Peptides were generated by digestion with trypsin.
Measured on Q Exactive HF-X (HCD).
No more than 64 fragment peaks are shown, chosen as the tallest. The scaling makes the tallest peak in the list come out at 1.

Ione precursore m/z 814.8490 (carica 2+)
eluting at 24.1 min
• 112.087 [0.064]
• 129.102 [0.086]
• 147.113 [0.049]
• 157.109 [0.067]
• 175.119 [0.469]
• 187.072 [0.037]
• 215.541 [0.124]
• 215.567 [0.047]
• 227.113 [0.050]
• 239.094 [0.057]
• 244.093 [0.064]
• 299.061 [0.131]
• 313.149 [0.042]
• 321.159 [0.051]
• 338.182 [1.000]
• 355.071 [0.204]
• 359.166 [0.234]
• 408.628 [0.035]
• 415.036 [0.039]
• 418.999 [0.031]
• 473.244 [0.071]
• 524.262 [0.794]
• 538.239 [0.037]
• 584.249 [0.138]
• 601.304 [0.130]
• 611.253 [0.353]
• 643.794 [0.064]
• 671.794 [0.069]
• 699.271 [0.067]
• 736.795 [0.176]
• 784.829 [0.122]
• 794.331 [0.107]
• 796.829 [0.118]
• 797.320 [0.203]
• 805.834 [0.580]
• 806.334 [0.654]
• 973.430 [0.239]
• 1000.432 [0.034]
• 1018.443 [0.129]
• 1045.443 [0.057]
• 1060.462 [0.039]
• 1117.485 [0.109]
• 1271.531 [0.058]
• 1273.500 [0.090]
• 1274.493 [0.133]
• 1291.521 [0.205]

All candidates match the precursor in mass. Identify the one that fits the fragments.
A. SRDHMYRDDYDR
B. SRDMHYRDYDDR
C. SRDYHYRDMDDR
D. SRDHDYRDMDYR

D, peptide SRDHDYRDMDYR. Matched b and y fragment ions: 2 for A, 2 for B, 2 for C and 9 for D.

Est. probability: 0.98
Fragment assignments: 175.119 y1 +R, 338.182 y2 +Y, 584.249 y4 +MD, 699.271 y5 +D, 1018.443 y7 +YR, 359.166 b3 +SRD, 611.253 b5 +HD, 1045.443 b8 +YRD, 1291.521 b10 +MD, 157.109 y1-H2O, 321.159 y2-NH3, 1000.432 y7-H2O, 227.113 b2-NH3, 1273.500 b10-H2O, 1274.493 b10-NH3, 805.834 precursor-H2O²⁺, 806.334 precursor-NH3²⁺, 112.087 imm R-NH3